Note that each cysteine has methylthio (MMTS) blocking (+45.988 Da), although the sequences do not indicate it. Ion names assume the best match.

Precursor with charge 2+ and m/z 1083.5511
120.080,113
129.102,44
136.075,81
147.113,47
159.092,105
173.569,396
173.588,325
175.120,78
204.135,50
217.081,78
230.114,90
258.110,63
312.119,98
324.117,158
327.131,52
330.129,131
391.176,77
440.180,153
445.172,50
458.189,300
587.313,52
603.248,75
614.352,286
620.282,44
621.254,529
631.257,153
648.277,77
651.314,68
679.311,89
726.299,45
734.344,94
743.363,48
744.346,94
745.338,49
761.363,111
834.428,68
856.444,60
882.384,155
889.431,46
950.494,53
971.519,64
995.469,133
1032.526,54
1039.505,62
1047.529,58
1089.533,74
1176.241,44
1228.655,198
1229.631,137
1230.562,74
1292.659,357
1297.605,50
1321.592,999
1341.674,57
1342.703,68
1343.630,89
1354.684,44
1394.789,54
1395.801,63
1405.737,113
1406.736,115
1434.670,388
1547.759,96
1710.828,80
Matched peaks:
  147.113 y1
  204.135 y2
  614.352 y6
  834.428 y8
  1292.659 y12
  1405.737 y13
  258.110 b2
  648.277 b5
  761.363 b6
  129.102 y1-H2O
  1228.655 y12-CH4SO
  445.172 b4-NH3
  631.257 b5-NH3
  743.363 b6-H2O
  744.346 b6-NH3
  856.444 b7-H2O
  230.114 a2
  620.282 a5
  391.176 int. FGW
  679.311 int. PTLM[+15.9949]GY
  120.080 imm. F
  136.075 imm. Y
  159.092 imm. W
  1406.736 y13 isotope
Hits:
  QEFGWIIPTLM[+15.9949]GYPLAEGK 0.90
Modifications: oxidation on M11 | Formula: C102H152N22O28S | Calculated monoisotopic mass: 2165.0867 Da | Explained intensity: 31% | Bond coverage: 8 of 18 | Protein: Carboxylesterase 1D (Ces1d, Q8VCT4) | Location: 352-370 | Measured neutral mass: 2165.088 Da

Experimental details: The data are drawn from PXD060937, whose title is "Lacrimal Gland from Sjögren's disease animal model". The sample was obtained from Mus musculus. Sample details: material: lacrimal gland; strain: BALB/c; health: healthy control; time: 38 weeks of age; extract: urea lysate, S-Trap tryptic digest. Proteins were digested with trypsin. Instrument: Orbitrap Fusion ETD; fragmentation: HCD.